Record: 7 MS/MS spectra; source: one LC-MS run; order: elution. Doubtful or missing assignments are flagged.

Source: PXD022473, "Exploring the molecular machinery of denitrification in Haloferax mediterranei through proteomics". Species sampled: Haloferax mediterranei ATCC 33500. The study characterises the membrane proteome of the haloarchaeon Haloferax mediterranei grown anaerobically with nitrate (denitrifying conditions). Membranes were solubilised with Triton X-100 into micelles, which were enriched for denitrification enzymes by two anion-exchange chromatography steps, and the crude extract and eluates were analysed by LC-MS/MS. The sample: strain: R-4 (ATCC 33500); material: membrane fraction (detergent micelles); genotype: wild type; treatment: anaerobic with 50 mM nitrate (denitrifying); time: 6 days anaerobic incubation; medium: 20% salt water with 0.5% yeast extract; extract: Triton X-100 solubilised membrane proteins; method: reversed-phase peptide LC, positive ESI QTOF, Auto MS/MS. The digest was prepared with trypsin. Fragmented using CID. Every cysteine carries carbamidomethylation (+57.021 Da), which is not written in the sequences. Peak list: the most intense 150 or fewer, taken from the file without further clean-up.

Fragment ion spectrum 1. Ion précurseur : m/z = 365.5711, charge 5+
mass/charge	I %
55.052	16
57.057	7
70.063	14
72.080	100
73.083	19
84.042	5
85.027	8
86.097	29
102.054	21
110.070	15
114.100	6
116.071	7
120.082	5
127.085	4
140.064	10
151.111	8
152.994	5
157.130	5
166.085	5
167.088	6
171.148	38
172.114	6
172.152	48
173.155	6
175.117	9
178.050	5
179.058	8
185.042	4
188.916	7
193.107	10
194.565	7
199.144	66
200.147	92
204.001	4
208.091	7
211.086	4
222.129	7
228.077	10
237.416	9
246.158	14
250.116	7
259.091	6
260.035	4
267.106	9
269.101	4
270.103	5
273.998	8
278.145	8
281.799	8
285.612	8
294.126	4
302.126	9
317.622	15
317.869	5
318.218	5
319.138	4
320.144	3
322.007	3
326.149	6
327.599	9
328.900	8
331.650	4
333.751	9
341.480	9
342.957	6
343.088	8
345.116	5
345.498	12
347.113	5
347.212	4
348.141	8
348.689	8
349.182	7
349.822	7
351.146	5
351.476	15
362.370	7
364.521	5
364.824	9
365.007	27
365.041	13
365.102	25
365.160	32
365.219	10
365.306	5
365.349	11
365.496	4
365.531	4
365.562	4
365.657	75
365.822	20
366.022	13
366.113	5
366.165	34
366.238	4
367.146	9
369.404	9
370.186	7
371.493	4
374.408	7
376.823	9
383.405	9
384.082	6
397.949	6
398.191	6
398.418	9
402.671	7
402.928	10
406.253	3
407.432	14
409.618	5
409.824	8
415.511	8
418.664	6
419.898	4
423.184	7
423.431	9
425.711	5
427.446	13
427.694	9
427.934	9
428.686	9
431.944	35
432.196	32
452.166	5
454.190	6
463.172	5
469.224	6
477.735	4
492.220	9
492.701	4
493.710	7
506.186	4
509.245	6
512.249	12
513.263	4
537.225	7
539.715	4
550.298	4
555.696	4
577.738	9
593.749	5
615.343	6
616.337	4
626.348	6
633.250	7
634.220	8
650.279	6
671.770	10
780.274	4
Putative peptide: VVLHMDHEEAIEHAR and a potassium ion in place of a proton (+37.956 Da), position not fixed by the fragments
Est. probability: 0.90
Other possibilities: none close
Peak annotations: imm. V at 72.080, imm. V 13C at 73.083, imm. L/I at 86.097, imm. E at 102.054, imm. H at 110.070, a2 at 171.148, y1 at 175.117, b2 at 199.144, y2 at 246.158, b7+++ at 278.145, y6++ at 348.689, b9+++ at 376.823, y10+++ at 415.511, y7-H2O++ at 423.184, y7++ at 432.196, y4 at 512.249

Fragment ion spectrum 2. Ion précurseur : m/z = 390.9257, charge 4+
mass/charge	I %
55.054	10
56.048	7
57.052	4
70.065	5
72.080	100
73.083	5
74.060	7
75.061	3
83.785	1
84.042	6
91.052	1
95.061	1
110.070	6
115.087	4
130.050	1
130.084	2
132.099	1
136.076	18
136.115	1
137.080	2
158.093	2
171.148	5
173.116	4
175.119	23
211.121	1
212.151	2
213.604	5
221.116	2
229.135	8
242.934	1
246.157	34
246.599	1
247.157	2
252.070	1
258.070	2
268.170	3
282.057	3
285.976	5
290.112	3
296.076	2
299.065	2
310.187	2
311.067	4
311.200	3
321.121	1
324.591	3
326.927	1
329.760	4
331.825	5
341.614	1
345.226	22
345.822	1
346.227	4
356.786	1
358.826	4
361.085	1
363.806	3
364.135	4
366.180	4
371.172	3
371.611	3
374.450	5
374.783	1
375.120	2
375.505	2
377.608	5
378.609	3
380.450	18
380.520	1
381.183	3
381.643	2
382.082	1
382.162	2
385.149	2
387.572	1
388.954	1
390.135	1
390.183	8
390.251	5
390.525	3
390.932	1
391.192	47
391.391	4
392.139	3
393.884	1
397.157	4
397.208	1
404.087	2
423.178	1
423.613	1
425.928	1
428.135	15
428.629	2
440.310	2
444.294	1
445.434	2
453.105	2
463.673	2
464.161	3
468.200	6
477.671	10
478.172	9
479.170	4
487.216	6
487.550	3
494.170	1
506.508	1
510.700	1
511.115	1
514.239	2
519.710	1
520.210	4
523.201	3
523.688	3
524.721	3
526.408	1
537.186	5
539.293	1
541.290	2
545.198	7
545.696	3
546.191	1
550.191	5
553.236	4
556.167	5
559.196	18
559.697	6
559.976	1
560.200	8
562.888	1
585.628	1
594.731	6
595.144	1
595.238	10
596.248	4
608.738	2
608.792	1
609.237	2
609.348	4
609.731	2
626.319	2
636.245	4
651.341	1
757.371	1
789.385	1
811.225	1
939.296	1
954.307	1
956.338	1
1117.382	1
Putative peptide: TGENHYDVYVVAR and a calcium ion in place of two protons (+37.947 Da), position not fixed by the fragments
Est. probability: 0.90
Other possibilities: none close
Peak annotations: imm. V at 72.080, imm. V 13C at 73.083, a1 at 74.060, imm. H at 110.070, imm. Y at 136.076, imm. Y 13C at 137.080, y1-NH3 at 158.093, y3++ at 173.116, y1 at 175.119, y2 at 246.157, y3 at 345.226, y3 13C at 346.227, b7++ at 428.135, y4 at 444.294, y11+++ at 468.200, b8++ at 477.671, b8++ 13C at 478.172, y12+++ at 487.216, y12+++ 13C at 487.550, b9-H2O++ at 550.191, b9++ at 559.196, b9++ 13C at 559.697, b10++ at 608.738, b10++ 13C at 609.237, b9 at 1117.382

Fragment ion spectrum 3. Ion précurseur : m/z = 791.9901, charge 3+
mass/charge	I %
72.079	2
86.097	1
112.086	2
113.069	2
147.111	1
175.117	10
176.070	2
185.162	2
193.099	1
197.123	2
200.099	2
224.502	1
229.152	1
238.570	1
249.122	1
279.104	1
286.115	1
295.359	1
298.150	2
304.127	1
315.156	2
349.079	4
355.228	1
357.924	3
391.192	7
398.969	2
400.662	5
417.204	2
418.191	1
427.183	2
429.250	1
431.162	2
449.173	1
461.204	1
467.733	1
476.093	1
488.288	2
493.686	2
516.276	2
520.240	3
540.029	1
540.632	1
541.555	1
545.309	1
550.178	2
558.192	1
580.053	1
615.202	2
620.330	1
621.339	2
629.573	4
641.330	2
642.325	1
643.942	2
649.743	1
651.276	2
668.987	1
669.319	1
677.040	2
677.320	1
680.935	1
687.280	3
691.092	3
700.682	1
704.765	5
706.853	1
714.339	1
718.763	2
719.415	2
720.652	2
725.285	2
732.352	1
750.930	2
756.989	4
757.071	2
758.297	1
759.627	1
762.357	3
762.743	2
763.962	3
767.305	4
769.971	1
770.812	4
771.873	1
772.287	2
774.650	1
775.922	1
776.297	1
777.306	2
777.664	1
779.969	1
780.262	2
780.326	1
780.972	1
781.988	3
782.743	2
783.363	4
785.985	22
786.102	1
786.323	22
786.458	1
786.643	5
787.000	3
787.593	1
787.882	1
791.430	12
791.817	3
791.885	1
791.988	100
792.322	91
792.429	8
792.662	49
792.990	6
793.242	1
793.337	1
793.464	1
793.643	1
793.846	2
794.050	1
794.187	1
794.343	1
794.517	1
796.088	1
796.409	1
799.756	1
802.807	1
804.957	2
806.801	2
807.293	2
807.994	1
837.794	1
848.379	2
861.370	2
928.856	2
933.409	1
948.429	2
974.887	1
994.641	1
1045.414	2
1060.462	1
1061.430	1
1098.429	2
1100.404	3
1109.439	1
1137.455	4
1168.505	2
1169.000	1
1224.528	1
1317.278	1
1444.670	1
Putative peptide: EADEIRSEAEEEADELESER with a calcium ion in place of two protons (+37.947 Da) (unlocalised)
Est. probability: 0.35
Other possibilities: none close
Peak annotations: imm. L/I at 86.097, imm. R-NH3 at 112.086, y1 at 175.117, y3 at 391.192, y4 at 520.240, b12-H2O++ at 704.765, b6 at 714.339, y6 at 762.357, b7-H2O at 783.363, precursor-H2O+++ at 785.985, precursor-H2O+++ 13C at 786.323, precursor+++ at 791.988, precursor+++ 13C at 792.322, precursor+++ 13C2 at 792.662, precursor+++ 13C3 at 792.990, b14++ at 806.801, y8 at 948.429, b19++ at 1100.404

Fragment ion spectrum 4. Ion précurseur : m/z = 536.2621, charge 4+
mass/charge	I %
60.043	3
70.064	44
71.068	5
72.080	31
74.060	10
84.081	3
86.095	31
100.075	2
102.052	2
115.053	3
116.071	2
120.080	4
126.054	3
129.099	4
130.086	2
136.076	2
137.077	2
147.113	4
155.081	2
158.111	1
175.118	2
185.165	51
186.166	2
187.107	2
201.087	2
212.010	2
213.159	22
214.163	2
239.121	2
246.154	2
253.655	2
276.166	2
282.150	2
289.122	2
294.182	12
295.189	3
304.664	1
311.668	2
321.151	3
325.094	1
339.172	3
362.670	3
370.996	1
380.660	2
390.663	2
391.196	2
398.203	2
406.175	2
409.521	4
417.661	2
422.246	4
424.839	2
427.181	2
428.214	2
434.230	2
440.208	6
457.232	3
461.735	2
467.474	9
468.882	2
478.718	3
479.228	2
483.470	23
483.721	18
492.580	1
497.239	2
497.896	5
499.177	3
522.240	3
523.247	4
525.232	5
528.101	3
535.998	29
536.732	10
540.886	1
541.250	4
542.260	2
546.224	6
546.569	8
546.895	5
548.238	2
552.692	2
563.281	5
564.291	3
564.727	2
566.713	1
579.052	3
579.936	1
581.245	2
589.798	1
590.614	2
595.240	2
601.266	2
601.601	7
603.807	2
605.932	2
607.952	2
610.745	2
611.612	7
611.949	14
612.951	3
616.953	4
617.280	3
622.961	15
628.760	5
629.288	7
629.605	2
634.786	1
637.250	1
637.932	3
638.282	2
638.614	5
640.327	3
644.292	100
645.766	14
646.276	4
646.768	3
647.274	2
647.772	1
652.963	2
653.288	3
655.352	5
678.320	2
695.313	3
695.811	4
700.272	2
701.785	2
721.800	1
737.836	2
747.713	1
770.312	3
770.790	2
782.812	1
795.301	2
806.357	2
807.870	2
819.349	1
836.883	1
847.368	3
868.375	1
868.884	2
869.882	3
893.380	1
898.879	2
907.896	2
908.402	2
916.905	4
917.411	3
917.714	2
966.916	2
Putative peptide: none found

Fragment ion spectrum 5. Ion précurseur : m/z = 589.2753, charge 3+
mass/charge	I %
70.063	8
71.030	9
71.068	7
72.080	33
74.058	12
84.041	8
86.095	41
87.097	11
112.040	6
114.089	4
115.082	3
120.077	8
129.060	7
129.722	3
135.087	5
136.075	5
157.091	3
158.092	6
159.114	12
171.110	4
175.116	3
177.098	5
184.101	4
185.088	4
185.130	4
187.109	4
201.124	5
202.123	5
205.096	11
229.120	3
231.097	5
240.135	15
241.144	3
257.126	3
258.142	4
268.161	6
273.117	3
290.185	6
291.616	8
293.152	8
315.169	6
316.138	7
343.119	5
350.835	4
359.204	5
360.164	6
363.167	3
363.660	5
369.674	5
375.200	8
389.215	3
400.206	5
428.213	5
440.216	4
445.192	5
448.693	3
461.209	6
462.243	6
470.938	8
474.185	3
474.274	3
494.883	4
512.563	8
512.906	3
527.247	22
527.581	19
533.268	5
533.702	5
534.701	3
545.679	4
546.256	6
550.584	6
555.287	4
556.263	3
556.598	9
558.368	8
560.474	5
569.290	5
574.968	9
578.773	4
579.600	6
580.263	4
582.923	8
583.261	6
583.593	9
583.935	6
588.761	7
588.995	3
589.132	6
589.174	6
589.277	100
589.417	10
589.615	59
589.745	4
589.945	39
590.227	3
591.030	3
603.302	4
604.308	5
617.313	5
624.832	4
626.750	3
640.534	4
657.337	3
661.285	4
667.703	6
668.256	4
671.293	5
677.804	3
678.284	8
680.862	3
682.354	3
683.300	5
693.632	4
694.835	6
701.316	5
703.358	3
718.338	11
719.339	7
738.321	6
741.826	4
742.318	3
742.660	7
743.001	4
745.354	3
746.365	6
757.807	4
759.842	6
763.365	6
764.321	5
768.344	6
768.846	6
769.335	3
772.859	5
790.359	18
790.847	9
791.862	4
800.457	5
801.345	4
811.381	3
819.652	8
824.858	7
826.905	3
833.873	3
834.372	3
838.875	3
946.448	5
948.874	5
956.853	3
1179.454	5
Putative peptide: [Carbamyl]-TLGFATEGDIDEVAER
Est. probability: 0.90
Other possibilities: none close
Peak annotations: imm. V at 72.080, imm. L/I at 86.095, y1-NH3 at 158.092, y1 at 175.116, b2-H2O at 240.135, b2 at 258.142, y5-H2O++ at 293.152, b3 at 315.169, y3 at 375.200, b4 at 462.243, y4 at 474.274, b5 at 533.268, precursor-NH3+++ at 583.593, precursor+++ at 589.277, precursor+++ 13C at 589.615, precursor+++ 13C2 at 589.945, y5 at 603.302, y6-NH3 at 701.316, y6 at 718.338, y6 13C at 719.339, b7-H2O at 745.354, b7 at 763.365, y15++ at 811.381, y8 at 946.448

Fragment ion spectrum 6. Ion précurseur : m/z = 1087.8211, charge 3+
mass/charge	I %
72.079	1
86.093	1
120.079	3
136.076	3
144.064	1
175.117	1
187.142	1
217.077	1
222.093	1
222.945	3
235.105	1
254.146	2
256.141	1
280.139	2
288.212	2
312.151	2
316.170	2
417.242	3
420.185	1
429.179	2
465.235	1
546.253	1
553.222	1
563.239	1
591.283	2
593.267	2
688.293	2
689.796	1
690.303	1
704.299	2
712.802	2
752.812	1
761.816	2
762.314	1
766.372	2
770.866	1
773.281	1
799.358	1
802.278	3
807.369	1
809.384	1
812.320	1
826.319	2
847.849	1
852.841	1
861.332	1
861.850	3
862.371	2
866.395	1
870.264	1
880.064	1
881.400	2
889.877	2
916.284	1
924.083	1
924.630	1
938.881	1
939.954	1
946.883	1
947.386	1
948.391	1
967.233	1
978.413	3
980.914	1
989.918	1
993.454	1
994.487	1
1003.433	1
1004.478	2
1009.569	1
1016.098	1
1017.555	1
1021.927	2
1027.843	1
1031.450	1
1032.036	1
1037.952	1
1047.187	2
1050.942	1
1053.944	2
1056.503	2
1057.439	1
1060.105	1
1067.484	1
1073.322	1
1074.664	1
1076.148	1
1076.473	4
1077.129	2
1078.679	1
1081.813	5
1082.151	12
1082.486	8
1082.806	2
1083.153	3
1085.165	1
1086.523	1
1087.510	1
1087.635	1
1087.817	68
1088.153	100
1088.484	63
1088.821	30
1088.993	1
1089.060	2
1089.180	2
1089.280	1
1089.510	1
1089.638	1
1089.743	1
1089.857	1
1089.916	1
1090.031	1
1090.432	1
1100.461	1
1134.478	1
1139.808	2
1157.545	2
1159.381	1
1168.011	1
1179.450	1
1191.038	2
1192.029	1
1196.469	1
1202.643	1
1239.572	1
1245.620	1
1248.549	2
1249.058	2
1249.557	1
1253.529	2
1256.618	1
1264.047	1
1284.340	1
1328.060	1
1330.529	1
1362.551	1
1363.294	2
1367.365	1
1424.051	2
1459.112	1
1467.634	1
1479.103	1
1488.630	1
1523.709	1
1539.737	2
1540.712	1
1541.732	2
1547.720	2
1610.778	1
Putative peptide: ESLYNQANQIAHDEAPWVYLDYADELR, carrying a calcium ion in place of two protons (+37.947 Da) at an undetermined site
Est. probability: 0.90
Other possibilities: none close
Peak annotations: imm. V at 72.079, imm. Y at 136.076, y1 at 175.117, y3 at 417.242, b12++ at 704.299, b13-H2O++ at 752.812, b13++ at 761.816, b13++ 13C at 762.314, y6 at 766.372, b6 at 773.281, b7-H2O at 826.319, b15-H2O++ at 852.841, b15++ at 861.850, y7 at 881.400, y8 at 994.487, b17++ at 1003.433, precursor-H2O+++ at 1081.813, precursor-NH3+++ at 1082.151, precursor-NH3+++ 13C at 1082.486, precursor+++ at 1087.817, precursor+++ 13C at 1088.153, precursor+++ 13C2 at 1088.484, precursor+++ 13C3 at 1088.821, b19++ at 1134.478, y9 at 1157.545, b20++ at 1191.038, y10-NH3 at 1239.572, b21++ at 1248.549, b21++ 13C at 1249.058, b21++ 13C2 at 1249.557, b11-NH3 at 1253.529, y10 at 1256.618, b25-NH3++ at 1479.103, y12 at 1539.737, y26++ at 1547.720, y13 at 1610.778

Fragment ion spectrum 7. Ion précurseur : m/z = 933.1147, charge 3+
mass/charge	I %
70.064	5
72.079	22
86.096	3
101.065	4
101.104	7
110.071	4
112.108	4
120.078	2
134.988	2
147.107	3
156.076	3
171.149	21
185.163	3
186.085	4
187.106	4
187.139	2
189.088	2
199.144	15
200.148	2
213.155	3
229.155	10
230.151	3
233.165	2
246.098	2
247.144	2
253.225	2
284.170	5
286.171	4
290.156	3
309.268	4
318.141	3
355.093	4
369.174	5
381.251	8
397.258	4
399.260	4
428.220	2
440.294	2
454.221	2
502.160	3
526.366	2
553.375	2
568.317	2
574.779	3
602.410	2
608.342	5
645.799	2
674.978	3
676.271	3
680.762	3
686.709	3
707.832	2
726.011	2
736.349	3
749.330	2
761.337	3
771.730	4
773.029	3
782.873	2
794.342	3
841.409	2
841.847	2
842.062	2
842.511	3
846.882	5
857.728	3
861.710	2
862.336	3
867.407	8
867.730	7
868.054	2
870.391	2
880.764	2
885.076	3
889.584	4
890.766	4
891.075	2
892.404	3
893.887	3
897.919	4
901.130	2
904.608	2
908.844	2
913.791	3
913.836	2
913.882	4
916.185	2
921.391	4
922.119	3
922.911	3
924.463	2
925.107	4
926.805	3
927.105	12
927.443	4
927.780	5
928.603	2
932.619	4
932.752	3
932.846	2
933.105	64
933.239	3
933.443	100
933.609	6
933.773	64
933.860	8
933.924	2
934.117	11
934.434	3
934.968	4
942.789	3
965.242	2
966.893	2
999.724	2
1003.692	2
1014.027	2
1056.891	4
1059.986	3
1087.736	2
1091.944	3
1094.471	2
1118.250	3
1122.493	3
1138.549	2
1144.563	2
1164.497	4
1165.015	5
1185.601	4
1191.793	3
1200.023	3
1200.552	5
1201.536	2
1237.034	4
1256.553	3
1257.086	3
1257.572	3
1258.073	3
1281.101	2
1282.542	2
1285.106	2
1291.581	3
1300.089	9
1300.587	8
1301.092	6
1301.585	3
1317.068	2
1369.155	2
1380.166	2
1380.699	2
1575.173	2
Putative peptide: VVSLADIFEHVEGEEFGDFIELHK and a potassium ion in place of a proton (+37.956 Da), position not fixed by the fragments
Est. probability: 0.40
Other possibilities: none close
Peak annotations: imm. V at 72.079, imm. L/I at 86.096, imm. H at 110.071, imm. F at 120.078, a2 at 171.149, b2 at 199.144, b2 13C at 200.148, y2 at 284.170, b3 at 286.171, b4-H2O at 381.251, y3 at 397.258, b4 at 399.260, y13++ at 794.342, b15++ at 846.882, precursor-H2O+++ at 927.105, precursor-H2O+++ 13C at 927.443, precursor-H2O+++ 13C2 at 927.780, precursor+++ at 933.105, precursor+++ 13C at 933.443, precursor+++ 13C2 at 933.773, y19++ at 1164.497, y20++ at 1200.023, y21++ at 1256.553, b22++ at 1257.572, b22++ 13C at 1258.073, y22-NH3++ at 1291.581, y22++ at 1300.089, y22++ 13C at 1300.587, y22++ 13C2 at 1301.092, y22++ 13C3 at 1301.585